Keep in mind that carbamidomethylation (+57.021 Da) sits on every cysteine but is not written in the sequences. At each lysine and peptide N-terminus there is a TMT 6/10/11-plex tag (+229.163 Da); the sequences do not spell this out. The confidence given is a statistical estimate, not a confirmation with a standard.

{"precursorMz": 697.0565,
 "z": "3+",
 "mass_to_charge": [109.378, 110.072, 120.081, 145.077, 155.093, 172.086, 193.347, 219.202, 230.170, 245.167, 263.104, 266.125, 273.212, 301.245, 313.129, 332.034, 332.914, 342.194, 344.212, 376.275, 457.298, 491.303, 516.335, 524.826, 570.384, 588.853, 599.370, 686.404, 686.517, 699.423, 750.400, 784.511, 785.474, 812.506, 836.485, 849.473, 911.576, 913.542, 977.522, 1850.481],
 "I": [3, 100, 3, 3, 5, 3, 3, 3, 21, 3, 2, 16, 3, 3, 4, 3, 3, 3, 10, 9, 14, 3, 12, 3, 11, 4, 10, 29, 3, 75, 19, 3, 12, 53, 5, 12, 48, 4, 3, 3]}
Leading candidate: NIIELVHQVSM[Oxidation]GM[Oxidation]K
Posterior probability: 99%
Molecular formula: C85[13C]8H159N21[15N]2O26S2 | Theoretical neutral mass: 2088.1477 Da | Intensity explained: 78% | Cleavages seen: 9 of 13 | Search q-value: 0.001 | Protein's organism: Homo sapiens | Observed mass: 2088.148 Da
Assignments:
110.072	H immonium
230.170	whole tag
266.125	HQ internal
344.212	b1
376.275	y1
457.298	b2
516.335	y3-CH4SO
524.826	b7^2
570.384	b3
588.853	b8^2
699.423	b4
750.400	y5-CH4SO
784.511	a5
812.506	b5
849.473	y6-CH4SO
911.576	b6
977.522	y7-CH4SO

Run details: Origin (species): Homo sapiens. Sample conditions: material: lysate mix of HEK293, K-562, HepG2 cells and placenta; method: kinobeads pull-down, TMT labelled. The sample was digested using trypsin.